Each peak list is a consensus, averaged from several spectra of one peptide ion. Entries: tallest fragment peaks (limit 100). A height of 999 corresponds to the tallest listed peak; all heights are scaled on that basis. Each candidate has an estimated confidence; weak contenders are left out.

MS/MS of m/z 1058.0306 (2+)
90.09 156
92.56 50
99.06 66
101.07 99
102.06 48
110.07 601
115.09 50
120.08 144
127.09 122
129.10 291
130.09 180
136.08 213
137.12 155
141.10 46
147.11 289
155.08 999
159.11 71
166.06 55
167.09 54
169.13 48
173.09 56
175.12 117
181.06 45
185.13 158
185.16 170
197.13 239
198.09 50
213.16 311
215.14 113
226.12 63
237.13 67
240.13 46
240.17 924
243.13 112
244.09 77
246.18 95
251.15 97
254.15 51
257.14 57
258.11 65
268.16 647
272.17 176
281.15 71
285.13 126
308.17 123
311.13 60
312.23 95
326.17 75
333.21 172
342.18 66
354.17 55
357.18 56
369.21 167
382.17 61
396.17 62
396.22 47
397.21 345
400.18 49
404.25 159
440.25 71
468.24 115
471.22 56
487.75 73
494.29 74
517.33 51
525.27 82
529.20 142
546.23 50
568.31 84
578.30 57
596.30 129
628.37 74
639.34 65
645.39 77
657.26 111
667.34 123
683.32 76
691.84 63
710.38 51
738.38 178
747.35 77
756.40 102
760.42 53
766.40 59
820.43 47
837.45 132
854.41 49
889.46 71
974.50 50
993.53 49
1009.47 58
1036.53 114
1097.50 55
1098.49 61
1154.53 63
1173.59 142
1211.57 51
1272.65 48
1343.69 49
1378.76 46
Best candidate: [Carbamidomethyl]-AMIEAGAAAVHFEDQLASVK
Probability correct: 50%
Other candidates: AM[Carbamidomethyl]IEAGAAAVHFEDQLASVK [40%]; AMIE[Carbamidomethyl]AGAAAVHFEDQLASVK [10%]
Protein: Isocitrate lyase (aceA, P0A9G6) | Protein positions: 174-193 | Taxon: Escherichia coli
Peak annotations (top candidate):
ion	m/z
a1	101.07
imm E	102.06
imm H	110.07
imm F	120.08
y1-H2O	129.10
y1-NH3	130.09
y1	147.11
y2	246.18
int EAG	258.11
int AVH	308.17
y3	333.21
int DQL	357.18
y4	404.25
y5	517.33
int HFED	529.20
y6-NH3	628.37
y6	645.39
b7-H2O	683.32
y7	760.42
y8	889.46
y9	1036.53
y10	1173.59
y11	1272.65
y12	1343.69

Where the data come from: Source species: Escherichia coli. Fragmentation technique: HCD.